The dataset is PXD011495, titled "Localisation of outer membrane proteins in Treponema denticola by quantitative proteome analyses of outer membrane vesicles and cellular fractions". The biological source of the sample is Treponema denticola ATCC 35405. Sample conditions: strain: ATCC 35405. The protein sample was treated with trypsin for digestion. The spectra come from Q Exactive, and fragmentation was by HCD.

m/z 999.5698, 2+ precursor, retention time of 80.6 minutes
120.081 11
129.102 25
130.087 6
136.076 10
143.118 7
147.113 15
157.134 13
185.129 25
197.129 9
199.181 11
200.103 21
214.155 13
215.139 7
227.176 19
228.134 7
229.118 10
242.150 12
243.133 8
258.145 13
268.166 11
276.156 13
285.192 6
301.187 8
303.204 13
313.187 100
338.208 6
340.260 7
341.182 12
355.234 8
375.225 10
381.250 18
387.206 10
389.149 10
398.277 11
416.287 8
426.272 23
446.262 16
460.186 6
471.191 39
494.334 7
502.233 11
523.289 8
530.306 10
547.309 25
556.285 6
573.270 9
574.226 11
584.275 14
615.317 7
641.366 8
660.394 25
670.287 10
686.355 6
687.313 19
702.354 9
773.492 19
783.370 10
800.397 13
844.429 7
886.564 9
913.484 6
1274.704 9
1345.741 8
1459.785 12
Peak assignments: {"y1": 147.113, "y2": 276.156, "y3": 375.225, "y4": 446.262, "y5": 547.309, "y6": 660.394, "y8": 886.564, "y11": 1274.704, "y12": 1345.741, "y13": 1459.785, "b2": 185.129, "b3": 313.187, "b4": 426.272, "y1-H2O": 129.102, "y1-NH3": 130.087, "y2-H2O": 258.145, "a2": 157.134, "a3": 285.192, "a4": 398.277, "internal-LII": 340.260, "internal-QLL": 355.234, "internal-C[Carbamidomethyl]LI": 387.206, "internal-DC[Carbamidomethyl]L": 389.149, "internal-ADC[Carbamidomethyl]L": 460.186, "internal-DC[Carbamidomethyl]LI": 502.233}
Matches:
* LAQLLNADC[Carbamidomethyl]LIILTAVEK	very strong
PTMs: carbamidomethylation on C9
Chemical formula: C89H156N22O27S
Calculated mass: 1997.1231 Da
Explained intensity: 49%
Backbone bonds with an ion: 13 of 17
Order taken from the database: L1-A2, D8-L10